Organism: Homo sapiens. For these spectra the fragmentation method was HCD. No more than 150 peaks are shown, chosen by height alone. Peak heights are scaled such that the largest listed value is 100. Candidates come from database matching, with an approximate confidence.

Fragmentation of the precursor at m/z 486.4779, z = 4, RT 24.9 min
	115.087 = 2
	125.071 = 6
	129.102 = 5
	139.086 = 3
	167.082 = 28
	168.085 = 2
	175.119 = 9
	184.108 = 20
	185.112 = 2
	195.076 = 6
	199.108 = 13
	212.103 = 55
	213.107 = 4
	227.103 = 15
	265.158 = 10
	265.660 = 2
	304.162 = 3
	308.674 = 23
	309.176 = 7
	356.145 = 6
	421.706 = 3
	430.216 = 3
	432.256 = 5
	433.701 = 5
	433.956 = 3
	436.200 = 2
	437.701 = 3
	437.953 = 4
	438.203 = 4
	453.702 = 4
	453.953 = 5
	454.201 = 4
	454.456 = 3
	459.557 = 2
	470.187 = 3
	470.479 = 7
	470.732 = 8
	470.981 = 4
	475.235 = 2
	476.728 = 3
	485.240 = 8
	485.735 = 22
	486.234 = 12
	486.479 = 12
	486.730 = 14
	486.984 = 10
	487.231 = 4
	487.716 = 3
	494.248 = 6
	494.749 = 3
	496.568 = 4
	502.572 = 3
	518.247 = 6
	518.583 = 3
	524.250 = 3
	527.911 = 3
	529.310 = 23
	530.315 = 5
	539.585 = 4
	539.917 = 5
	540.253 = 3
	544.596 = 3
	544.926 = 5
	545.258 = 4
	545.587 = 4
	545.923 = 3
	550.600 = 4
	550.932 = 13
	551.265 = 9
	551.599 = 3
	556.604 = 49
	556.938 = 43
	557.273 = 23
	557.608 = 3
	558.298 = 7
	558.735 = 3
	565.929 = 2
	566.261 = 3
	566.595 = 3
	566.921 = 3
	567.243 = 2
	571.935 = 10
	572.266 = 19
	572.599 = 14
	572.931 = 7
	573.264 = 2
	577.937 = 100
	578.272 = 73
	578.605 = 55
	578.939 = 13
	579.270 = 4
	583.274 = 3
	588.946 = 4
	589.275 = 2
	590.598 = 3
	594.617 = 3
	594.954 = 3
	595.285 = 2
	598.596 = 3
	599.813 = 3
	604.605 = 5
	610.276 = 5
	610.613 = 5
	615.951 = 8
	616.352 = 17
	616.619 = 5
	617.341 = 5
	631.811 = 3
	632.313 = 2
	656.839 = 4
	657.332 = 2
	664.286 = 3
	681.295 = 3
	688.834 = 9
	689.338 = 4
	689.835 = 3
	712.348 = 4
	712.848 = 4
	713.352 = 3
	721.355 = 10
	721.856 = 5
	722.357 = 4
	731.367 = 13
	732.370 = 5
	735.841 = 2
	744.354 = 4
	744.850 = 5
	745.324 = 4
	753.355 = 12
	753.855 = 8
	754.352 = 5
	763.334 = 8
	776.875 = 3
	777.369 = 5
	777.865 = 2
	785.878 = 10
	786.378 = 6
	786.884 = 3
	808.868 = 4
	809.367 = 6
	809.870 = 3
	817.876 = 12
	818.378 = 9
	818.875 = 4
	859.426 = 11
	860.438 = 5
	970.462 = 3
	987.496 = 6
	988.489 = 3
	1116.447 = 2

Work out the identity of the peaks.
577.937: y14^3; 578.272: y14^3 iso1; 578.605: y14^3 iso2; 212.103: b2; 308.674: y5^2; 529.310: y4; 184.108: a2; 227.103: PE internal; 486.730: prec^4 iso1; 731.367: y6; 578.939: y14^3 iso3; 199.108: PE-28 internal; 817.876: y13^2; 753.355: y12^2; 486.479: prec^4; 859.426: y7; 785.878: y13-64^2; 721.355: y12-64^2; 265.158: y4^2; 486.984: prec^4 iso2; 175.119: y1; 688.834: y11^2; 818.378: y13^2 iso1; 615.951: y15^3; 470.732: prec-64^4 iso1; 753.855: y12^2 iso1; 309.176: y5^2 iso1; 470.479: prec-64^4; 558.298: y9^2; 195.076: b2-17; 494.248: y8^2; 786.378: y13-64^2 iso1; 809.367: y13-17^2; 356.145: PEE internal; 987.496: y8; 530.315: y4 iso1; 754.352: y12^2 iso2; 732.370: y6 iso1; 744.850: y12-18^2 iso1; 721.856: y12-64^2 iso1; 432.256: y3; 656.839: y11-64^2; 213.107: b2 iso1; 744.354: y12-18^2; 808.868: y13-18^2; 818.875: y13^2 iso2; 745.324: PEENM[Oxidation]K internal; 487.231: prec^4 iso3; 722.357: y12-64^2 iso2; 438.203: b4; 689.338: y11^2 iso1; 470.981: prec-64^4 iso2; 304.162: y2; 502.572: y12^3; 430.216: y7^2; 599.813: y10-64^2; 970.462: y8-17; 631.811: y10^2; 664.286: b11^2; 809.870: y13-17^2 iso1; 421.706: y7-17^2; 786.884: y13-64^2 iso2; 494.749: y8^2 iso1; 470.187: NPEE internal; 689.835: y11^2 iso2; 265.660: y4^2 iso1; 632.313: y10^2 iso1; 185.112: a2 iso1; 459.557: y11^3; 567.243: b5

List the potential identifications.
PNPEENM[Oxidation]KQQDSPKER
Probability: 0.99

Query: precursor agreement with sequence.
The error is -1.3 ppm, given a calculated m/z of 486.4785.

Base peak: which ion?
The ion y14^3 gives the peak at m/z 577.937; it corresponds to the last 14 residues (PEENMKQQDSPKER), charge 3+.

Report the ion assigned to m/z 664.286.
That peak, m/z 664.286, is b11^2: the first 11 residues (PNPEENMKQQD), charge 2+.

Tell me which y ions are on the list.
y1, y2, y3, y4, y5, y6, y7, y8, y9, y10, y11, y12, y13, y14 and y15.